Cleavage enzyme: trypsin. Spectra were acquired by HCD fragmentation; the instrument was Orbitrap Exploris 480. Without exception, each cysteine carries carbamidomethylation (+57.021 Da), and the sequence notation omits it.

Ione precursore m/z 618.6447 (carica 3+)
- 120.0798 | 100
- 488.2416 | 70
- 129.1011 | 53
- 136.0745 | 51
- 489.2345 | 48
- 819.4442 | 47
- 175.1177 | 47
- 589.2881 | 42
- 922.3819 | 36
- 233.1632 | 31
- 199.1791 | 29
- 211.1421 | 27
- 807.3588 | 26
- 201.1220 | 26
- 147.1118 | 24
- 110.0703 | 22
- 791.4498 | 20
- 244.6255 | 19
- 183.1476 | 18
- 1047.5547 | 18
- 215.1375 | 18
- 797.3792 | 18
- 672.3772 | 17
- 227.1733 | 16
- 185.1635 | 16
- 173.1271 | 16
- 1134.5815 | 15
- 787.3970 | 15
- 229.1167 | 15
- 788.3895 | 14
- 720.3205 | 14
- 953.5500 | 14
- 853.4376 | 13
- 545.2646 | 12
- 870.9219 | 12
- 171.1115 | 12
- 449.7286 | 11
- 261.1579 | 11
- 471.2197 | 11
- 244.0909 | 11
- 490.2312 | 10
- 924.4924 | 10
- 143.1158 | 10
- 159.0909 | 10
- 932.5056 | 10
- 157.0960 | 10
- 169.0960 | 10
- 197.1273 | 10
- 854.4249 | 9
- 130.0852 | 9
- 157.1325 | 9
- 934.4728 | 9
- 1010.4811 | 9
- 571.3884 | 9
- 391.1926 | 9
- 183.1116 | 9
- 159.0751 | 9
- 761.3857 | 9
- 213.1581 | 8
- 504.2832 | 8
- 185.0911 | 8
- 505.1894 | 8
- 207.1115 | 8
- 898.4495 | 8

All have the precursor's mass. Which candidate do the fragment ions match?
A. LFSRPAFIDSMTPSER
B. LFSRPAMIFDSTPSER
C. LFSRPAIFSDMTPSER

Answer: A
Matched b and y ions by option: 16 for A, 10 for B and 13 for C.

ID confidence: 0.99
Fragment ions: 120.0798 immonium F, 157.0960 PS-CO internal, 169.0960 PA internal, 175.1177 y1+, 185.0911 PS internal, 201.1220 ID-CO internal, 229.1167 ID internal, 233.1632 a2+, 244.6255 y4++, 261.1579 b2+, 391.1926 y3+, 471.2197 y4-NH3+, 488.2416 y4+, 504.2832 b4+, 589.2881 y5+, 672.3772 b6+, 720.3205 y6+, 791.4498 a7+, 797.3792 y14++, 807.3588 y7+, 819.4442 b7+, 870.9219 y15++, 922.3819 y8+, 1047.5547 b9+, 1134.5815 b10+